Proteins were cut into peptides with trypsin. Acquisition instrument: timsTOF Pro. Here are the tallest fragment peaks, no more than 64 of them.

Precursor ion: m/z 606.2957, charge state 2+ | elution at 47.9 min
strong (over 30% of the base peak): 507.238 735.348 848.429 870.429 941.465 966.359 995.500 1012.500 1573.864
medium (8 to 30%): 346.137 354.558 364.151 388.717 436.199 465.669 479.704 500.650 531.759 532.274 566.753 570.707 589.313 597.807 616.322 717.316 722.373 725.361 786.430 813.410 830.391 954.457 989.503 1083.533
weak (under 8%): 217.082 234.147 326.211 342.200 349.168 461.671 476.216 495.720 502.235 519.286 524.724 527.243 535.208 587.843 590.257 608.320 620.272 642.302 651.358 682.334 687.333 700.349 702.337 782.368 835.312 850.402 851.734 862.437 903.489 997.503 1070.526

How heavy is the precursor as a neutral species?
The neutral mass is 1210.577 Da, from (m/z − 1.00728) × 2.

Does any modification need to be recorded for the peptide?
No, there is none to report.

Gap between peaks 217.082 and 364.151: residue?
Observed 147.069, residue mass 147.068, matched to phenylalanine (F).

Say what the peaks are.
y2+ +SK 234.147
y3+ +D 349.168
y4+ +S 436.199
y5+ +A 507.238
y7+ +EV 735.348
y8+ +L 848.429
y9+ +F 995.500
b2+ +DT 217.082
b3+ +F 364.151
b3-H2O+ 346.137
b6-H2O+ 687.333
internal-LEV 342.200

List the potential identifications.
DTFLEVASDSK - 0.99